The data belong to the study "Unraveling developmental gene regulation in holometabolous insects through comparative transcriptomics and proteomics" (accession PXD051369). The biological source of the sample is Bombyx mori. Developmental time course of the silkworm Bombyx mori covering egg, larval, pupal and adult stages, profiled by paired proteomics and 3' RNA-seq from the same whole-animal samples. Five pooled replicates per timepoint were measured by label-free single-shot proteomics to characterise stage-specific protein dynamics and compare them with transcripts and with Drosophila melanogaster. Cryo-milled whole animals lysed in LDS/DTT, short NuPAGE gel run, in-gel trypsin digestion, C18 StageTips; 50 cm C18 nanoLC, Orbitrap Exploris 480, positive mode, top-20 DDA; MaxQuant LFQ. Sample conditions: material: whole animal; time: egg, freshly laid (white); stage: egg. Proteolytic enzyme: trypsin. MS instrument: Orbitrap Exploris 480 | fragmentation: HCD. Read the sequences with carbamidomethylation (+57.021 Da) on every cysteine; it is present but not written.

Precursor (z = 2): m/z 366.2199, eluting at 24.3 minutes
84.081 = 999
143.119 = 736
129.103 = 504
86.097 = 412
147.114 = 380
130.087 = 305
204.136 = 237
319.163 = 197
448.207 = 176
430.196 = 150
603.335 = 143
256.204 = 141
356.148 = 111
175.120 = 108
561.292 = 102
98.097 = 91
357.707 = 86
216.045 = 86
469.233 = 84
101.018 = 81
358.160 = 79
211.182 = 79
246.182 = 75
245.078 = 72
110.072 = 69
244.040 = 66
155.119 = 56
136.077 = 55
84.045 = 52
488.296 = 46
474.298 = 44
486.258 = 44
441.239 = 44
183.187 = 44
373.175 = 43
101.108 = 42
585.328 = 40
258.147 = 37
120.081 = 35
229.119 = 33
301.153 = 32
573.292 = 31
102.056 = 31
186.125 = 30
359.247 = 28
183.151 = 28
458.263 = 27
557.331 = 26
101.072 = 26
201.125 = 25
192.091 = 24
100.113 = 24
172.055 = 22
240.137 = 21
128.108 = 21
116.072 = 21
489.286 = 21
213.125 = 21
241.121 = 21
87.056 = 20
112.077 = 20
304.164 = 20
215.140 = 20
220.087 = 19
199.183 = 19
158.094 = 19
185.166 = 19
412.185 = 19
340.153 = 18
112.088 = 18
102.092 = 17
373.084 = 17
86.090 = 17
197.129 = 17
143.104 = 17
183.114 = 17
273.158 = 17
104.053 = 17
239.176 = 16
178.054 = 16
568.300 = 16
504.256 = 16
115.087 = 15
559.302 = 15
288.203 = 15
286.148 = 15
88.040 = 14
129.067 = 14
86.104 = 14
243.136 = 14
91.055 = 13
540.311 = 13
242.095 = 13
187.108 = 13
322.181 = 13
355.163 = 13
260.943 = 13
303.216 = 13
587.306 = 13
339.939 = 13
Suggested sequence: SIGDVLK
ID confidence: moderate
Peak identities:
- imm K-NH3, 84.081
- imm L/I, 86.097
- imm D, 88.040
- imm K, 101.108
- y1-H2O, 129.103
- y1-NH3, 130.087
- y1, 147.114
- b2-H2O, 183.114
- b2, 201.125
- b3-H2O, 240.137
- b3, 258.147
- b4-H2O, 355.163
- p-NH3^2, 357.707
- b4, 373.175
- y4, 474.298
- a6, 557.331
- b6, 585.328